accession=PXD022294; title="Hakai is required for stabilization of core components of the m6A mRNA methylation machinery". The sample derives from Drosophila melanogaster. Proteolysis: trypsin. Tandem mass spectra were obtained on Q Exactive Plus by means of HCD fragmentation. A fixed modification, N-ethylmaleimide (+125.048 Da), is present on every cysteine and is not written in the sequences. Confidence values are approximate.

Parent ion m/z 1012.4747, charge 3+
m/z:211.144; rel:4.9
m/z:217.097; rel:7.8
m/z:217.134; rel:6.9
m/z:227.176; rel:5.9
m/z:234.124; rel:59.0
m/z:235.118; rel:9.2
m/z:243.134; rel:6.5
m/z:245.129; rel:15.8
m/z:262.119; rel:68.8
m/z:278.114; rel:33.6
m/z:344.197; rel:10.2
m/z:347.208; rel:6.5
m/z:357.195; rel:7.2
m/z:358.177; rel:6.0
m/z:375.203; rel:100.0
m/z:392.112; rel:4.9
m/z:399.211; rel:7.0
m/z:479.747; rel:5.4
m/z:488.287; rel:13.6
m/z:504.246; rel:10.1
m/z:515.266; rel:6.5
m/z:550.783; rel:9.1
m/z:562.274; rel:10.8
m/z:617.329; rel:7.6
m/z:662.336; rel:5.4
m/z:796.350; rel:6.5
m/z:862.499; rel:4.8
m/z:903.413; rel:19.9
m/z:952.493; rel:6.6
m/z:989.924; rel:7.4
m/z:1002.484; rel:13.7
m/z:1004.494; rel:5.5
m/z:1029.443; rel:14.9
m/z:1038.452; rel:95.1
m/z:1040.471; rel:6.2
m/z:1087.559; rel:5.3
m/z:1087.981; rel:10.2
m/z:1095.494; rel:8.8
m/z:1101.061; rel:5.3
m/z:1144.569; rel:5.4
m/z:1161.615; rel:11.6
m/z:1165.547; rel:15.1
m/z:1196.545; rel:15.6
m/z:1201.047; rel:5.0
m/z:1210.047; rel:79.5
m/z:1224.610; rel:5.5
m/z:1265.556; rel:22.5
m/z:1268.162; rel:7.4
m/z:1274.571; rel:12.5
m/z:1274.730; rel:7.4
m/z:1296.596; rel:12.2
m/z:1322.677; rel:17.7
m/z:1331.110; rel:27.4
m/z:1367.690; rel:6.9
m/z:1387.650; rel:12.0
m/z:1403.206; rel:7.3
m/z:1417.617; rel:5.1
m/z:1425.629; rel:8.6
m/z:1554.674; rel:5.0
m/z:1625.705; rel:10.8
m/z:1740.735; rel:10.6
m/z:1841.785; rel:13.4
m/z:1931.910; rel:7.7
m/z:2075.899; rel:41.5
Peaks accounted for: 399.211 is y3 +SHR, 562.274 is y4 +Y, 903.413 is y6 +CI, 1002.484 is y7 +V, 1165.547 is y8 +Y, 1296.596 is y9 +M, 1425.629 is y10 +E, 1554.674 is y11 +E, 1625.705 is y12 +A, 1740.735 is y13 +D, 1841.785 is y14 +T, 989.924 is y15++ +H, 2075.899 is y16 +P, 1038.452 is y16++, 1087.981 is y17++ +V, 1210.047 is y19++ +PF, 1274.571 is y20++ +E, 1331.110 is y21++ +I, 1387.650 is y22++ +I, 262.119 is b2 +NF, 375.203 is b3 +I, 488.287 is b4 +I, 617.329 is b5 +E, 1029.443 is y16-H2O++, 1201.047 is y19-H2O++, 1265.556 is y20-H2O++, 357.195 is b3-H2O, 358.177 is b3-NH3, 234.124 is a2, 347.208 is a3, 217.134 is PF-CO internal, 227.176 is II internal, 235.118 is PH internal, 243.134 is IE internal, 245.129 is PF internal, 344.197 is PFV internal
Possible sequences:
1) NFIIEPFVPHTDAEEMYVCIYSHR [99%]
Calculated monoisotopic mass: 3034.3994 Da; Mass error: +1.0 ppm; Matched intensity: 77%; Bond coverage: 18 of 23